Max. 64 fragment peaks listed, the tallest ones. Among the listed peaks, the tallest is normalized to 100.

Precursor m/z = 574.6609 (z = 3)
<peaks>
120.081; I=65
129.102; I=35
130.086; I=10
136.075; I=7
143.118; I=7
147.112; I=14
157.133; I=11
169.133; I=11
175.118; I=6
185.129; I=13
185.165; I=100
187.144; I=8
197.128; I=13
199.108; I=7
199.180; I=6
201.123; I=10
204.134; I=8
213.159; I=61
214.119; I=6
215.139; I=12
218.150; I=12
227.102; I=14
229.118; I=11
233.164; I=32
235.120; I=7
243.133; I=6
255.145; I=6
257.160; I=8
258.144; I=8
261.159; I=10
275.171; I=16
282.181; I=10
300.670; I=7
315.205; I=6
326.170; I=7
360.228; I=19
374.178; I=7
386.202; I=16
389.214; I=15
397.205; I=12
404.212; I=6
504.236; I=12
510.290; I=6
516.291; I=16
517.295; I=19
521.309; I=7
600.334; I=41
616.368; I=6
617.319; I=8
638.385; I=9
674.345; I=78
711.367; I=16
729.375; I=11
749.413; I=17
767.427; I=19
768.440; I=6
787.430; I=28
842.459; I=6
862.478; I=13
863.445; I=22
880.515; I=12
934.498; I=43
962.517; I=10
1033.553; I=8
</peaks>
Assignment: EIKPALDLLEPVEQK
Match confidence: high, 99%
Next best: nothing close
Elemental formula: C78H132N18O25; Explained intensity: 30%; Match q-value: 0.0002; Protein: Rab GDP dissociation inhibitor (gdi2, Q7ZVL9); Position in protein: 365-379; Protein's organism: Danio rerio; Residues the ladder does not order: E1-I2, K3-D7, P11-V12
Peak identities: 129.10 [y1-H2O], 130.09 [y1-NH3], 147.11 [y1], 215.14 [a2], 243.13 [b2], 257.16 [y2-H2O], 258.14 [y2-NH3], 261.16 [b5-H2O^2+], 275.17 [y2], 282.18 [internal-PAL], 300.67 [y5^2+], 326.17 [internal-EPV], 386.20 [y3-H2O], 397.21 [internal-PALD], 404.21 [y3], 510.29 [internal-PALDL], 521.31 [b5-H2O], 600.33 [y5], 711.37 [y6-H2O], 729.38 [y6], 749.41 [b7-H2O], 767.43 [b7], 842.46 [y7], 880.52 [b8]

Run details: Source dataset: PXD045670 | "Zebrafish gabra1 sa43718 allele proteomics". The sample under study is from Danio rerio. Digest: trypsin. Note that the instrument was Q Exactive.